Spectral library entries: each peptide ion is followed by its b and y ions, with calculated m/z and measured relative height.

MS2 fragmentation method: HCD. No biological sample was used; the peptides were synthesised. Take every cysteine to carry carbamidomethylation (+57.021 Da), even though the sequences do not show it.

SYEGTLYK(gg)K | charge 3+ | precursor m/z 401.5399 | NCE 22
147.113 13 y_1
251.103 40 b_2
276.661 9 y_3^2
333.203 11 y_4^2
380.145 8 b_3
383.727 17 y_5^2
389.251 47 y_2
412.237 12 y_6^2
437.167 3 b_4
476.759 17 y_7^2
538.214 12 b_5
552.314 100 y_3
558.290 4 y_8^2
665.398 26 y_4
766.446 11 y_5
823.467 13 y_6

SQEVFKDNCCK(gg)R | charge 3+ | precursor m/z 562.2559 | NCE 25
175.119 2 y_1
216.098 26 b_2
345.140 8 b_3
426.184 1 y_5^2
444.209 3 b_4
547.745 7 y_7^2
577.287 2 y_3
621.279 31 y_8^2
670.814 33 y_9^2
735.335 100 y_10^2
737.318 2 y_4
799.364 1 y_11^2
851.361 2 y_5
966.388 3 y_6

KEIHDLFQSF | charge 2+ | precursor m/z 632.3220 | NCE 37
166.086 100 y_1
253.118 45 y_2
258.145 6 b_2
312.161 27 b_5^2
368.703 16 b_6^2
371.229 11 b_3
442.237 12 b_7^2
508.288 21 b_4
623.315 48 b_5
736.399 42 b_6
883.467 31 b_7
1011.526 7 b_8

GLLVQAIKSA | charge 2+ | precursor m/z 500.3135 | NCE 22
171.113 33 b_2
177.087 55 y_2
284.197 100 b_3
305.182 50 y_3
309.184 6 y_6^2
358.719 20 y_7^2
383.265 46 b_4
412.274 16 b_8^2
415.261 45 y_8^2
418.266 22 y_4
455.790 12 b_9^2
489.303 38 y_5
511.324 12 b_5
582.361 23 b_6
617.362 99 y_6
695.445 53 b_7
716.430 97 y_7
823.540 11 b_8
829.514 30 y_8
910.572 6 b_9